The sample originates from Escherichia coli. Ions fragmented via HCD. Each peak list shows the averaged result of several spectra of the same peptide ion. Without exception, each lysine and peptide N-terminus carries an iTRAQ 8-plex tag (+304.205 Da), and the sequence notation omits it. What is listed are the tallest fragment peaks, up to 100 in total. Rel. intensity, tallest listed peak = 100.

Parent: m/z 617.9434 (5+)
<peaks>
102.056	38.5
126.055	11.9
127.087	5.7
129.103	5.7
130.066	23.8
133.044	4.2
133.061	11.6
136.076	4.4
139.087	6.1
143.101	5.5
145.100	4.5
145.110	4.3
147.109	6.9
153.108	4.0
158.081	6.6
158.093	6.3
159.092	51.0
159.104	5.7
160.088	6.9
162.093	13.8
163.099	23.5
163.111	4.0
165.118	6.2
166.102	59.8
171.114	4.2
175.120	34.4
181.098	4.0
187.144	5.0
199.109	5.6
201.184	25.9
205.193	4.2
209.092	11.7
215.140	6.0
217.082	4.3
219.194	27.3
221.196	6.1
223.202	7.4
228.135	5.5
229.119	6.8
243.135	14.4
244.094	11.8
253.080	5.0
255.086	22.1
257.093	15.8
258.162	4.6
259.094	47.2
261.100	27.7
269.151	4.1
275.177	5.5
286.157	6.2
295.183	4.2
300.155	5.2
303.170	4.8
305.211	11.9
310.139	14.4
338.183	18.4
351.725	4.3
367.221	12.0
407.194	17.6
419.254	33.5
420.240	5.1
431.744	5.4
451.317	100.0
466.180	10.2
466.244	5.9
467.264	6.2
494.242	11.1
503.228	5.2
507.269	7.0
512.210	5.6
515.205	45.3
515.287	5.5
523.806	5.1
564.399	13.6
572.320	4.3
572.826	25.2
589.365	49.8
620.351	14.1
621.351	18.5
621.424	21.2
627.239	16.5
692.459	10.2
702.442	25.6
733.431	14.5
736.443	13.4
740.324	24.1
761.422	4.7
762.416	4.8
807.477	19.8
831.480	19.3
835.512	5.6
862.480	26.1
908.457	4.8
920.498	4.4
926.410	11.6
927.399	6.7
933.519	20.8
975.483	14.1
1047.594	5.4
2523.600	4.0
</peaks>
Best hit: NLGIELTDDQLNITPPPN[+0.9840]VN[+0.9840]GLK
Confidence in the match: confident
Alternatives: n/a
Modifications: deamidation on N18 and deamidation on N20
Calculated mass: 3084.6804 Da
Explained intensity: 32%
Bonds covered: 12 of 22
Peak assignments: 102.056 is E immonium, 300.155 is internal GIE, 305.211 is tag ion, 310.139 is internal PPN[+0.9840], 407.194 is internal PPPN[+0.9840], 419.254 is b1, 451.317 is y1, 467.264 is y6-NH3^2, 564.399 is y2, 572.320 is b3-NH3, 572.826 is y8^2, 589.365 is b3, 621.351 is y9^2, 621.424 is y3, 702.442 is b4, 736.443 is y4, 831.480 is b5, 835.512 is y5, 933.519 is y6-NH3, 1047.594 is y7